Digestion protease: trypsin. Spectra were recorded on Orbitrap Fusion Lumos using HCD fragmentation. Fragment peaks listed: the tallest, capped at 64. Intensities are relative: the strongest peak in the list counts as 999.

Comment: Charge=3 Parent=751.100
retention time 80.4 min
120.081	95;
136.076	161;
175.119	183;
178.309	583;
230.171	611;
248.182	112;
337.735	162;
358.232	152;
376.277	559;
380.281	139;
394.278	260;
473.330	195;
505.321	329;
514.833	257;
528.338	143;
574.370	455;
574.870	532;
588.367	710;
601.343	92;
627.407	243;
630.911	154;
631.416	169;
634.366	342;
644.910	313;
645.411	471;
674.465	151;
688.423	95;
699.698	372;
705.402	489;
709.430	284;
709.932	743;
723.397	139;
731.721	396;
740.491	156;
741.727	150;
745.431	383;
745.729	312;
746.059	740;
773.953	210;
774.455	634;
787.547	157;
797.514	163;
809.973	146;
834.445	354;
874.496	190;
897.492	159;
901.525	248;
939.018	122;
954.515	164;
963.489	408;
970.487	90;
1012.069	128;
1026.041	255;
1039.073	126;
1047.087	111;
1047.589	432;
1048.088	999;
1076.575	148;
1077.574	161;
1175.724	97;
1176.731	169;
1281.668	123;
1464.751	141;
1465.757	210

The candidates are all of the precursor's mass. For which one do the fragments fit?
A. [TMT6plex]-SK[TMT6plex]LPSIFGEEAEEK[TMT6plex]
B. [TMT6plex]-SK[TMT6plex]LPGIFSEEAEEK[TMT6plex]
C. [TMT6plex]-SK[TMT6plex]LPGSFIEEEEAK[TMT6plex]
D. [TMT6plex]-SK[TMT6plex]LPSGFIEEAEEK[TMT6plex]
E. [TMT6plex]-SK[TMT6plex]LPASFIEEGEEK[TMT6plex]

D, namely [TMT6plex]-SK[TMT6plex]LPSGFIEEAEEK[TMT6plex]. Matched fragment ions of the b and y series: 14 for A, 14 for B, 16 for C, 18 for D and 8 for E.

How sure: 0.99
Peak assignments: 376.277 = y1; 505.321 = y2; 634.366 = y3; 705.402 = y4; 834.445 = y5; 963.489 = y6; 1076.575 = y7; 1464.751 = y11; 674.465 = b2; 337.735 = b2++; 787.547 = b3; 394.278 = b3++; 514.833 = b6++; 1175.724 = b7; 588.367 = b7++; 644.910 = b8++; 709.430 = b9++; 773.953 = b10++; 745.431 = precursor-NH3+++; 120.081 = F immonium; 230.171 = intact tag; 645.411 = b8++ isotope; 1077.574 = y7 isotope; 1465.757 = y11 isotope